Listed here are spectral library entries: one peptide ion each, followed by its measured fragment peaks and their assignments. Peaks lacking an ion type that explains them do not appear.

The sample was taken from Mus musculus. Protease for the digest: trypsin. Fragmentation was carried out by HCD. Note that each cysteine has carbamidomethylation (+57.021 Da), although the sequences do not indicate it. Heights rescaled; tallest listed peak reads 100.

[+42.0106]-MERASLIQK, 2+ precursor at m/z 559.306
101.071	21	immonium Q
102.055	4	immonium E
129.102	48	y1-H2O
130.086	30	y1-NH3
146.064	7	a1
147.113	27	y1
174.059	6	b1
242.150	5	internal IQ
257.161	25	y2-H2O
258.145	46	y2-NH3
275.171	9	y2
459.202	8	b3
513.213	8	b4-NH3
530.239	5	b4
550.792	6	precursor-NH3(2+)
589.276	6	a5
599.261	7	b5-H2O
600.244	3	b5-NH3
617.271	25	b5
702.360	48	a6
730.355	100	b6
815.444	59	a7
843.439	56	b7
943.502	14	a8
971.499	15	b8
Reliability: 0.99

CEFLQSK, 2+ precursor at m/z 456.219
101.072	35	immonium Q
102.056	15	immonium E
120.081	100	immonium F
129.103	84	y1-H2O
130.087	41	y1-NH3
133.043	63	a1
147.113	50	y1
198.088	13	internal QS-H2O
216.098	13	internal QS
216.135	19	y2-H2O
233.165	30	internal FL-CO
234.145	71	y2
242.150	17	internal LQ
261.160	17	internal FL
262.086	75	a2
277.119	14	internal EF
290.081	49	b2
344.193	45	y3-H2O
345.177	64	y3-NH3
362.204	30	y3
389.219	13	internal FLQ
419.139	13	b3-H2O
437.150	32	b3
475.288	37	y4
622.357	44	y5
751.400	12	y6
Reliability: 0.99

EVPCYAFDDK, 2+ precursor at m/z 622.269
102.055	12	a1
120.081	15	immonium F
129.102	45	y1-H2O
130.086	27	y1-NH3
133.043	7	immonium C(cam)
136.076	48	immonium Y
147.113	43	y1
201.123	100	a2
211.108	7	b2-H2O
229.118	9	b2
230.096	37	internal PC-CO
235.108	8	internal YA
258.091	55	internal PC
262.140	53	y2
296.106	9	internal CY-CO
324.101	14	internal CY
377.165	16	y3
395.139	16	internal CYA
421.154	30	internal PCY
492.191	25	internal PCYA
508.213	21	y8(2+)
524.234	19	y4
595.272	29	y5
754.285	15	internal PCYAFD
758.336	41	y6
918.365	41	y7
1015.418	21	y8
Reliability: 0.99

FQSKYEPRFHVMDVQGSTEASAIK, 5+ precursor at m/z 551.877
101.071	15	immonium Q
102.055	16	immonium E
104.053	7	immonium M
110.072	12	immonium H
120.081	100	immonium F
129.103	51	y1-H2O
130.086	26	y1-NH3
136.076	23	immonium Y
147.113	34	y1
201.123	9	y4-NH3(2+)
212.103	8	internal ASA-H2O
230.113	9	internal ASA
259.108	7	b2-NH3
260.197	14	y2
276.134	17	b2
418.266	14	y4
489.304	32	y5
555.933	41	b13(3+)
618.347	17	y6
660.828	27	b10(2+)
710.364	15	b11(2+)
719.396	9	y7
783.365	8	b6
833.396	34	b13(2+)
882.931	10	b14(2+)
883.429	18	b14(2+)+i
Reliability: 0.99

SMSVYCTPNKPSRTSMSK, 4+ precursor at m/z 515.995
104.053	20	immonium M
129.102	59	y1-H2O
130.086	29	y1-NH3
136.076	86	immonium Y
147.113	40	y1
159.113	100	internal SV-CO
187.108	16	internal SV
191.085	67	a2
212.103	17	internal PN
219.080	19	b2
234.145	10	y2
288.101	9	b3-H2O
324.101	12	internal YC
340.198	14	internal PNK
616.824	46	y11(2+)
667.348	21	y12(2+)
747.361	17	y13(2+)
828.895	22	y14(2+)
875.440	8	y8-H2O
893.451	65	y8
1021.547	10	y9
1232.642	20	y11
Reliability: 0.99